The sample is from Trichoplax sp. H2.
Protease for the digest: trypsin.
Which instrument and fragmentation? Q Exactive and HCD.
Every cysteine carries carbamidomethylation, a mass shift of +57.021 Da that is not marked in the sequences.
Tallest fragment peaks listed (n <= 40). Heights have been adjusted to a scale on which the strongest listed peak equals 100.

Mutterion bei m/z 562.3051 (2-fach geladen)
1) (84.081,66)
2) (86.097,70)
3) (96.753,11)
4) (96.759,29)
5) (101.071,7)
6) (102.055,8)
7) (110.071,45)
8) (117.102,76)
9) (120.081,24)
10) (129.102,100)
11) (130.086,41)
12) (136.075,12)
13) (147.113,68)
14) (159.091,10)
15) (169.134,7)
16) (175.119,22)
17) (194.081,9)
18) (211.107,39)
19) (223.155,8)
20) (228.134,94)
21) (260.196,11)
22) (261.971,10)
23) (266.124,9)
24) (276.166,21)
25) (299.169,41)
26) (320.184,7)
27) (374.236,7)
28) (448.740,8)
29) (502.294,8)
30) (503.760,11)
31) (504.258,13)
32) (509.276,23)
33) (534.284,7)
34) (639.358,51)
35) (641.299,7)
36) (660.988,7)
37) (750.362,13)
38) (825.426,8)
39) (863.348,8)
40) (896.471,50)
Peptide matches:
1. VQAWHQNIK 0.99
PTMs: none
Formula: C51H78N16O13
Monoisotopic mass: 1122.5934 Da
Mass error: +2.0 ppm
Intensity explained: 72%
Bonds covered: 7 of 8
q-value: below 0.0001
Protein: glutathione transferase (TRIADDRAFT_59619, B3S5H7)
Measured neutral mass: 1122.596 Da
Peak annotations: y1 = 147.11 | y2 = 260.20 | y3 = 374.24 | y4 = 502.29 | y5 = 639.36 | y5(2+) = 320.18 | y6 = 825.43 | y7 = 896.47 | y7(2+) = 448.74 | b2 = 228.13 | b3 = 299.17 | b6 = 750.36 | y1-18 = 129.10 | y1-17 = 130.09 | y8-17(2+) = 504.26 | b2-17 = 211.11 | internal HQ = 266.12 | imm. K-17 = 84.08 | imm. L/I = 86.10 | imm. Q = 101.07 | imm. H = 110.07 | imm. W = 159.09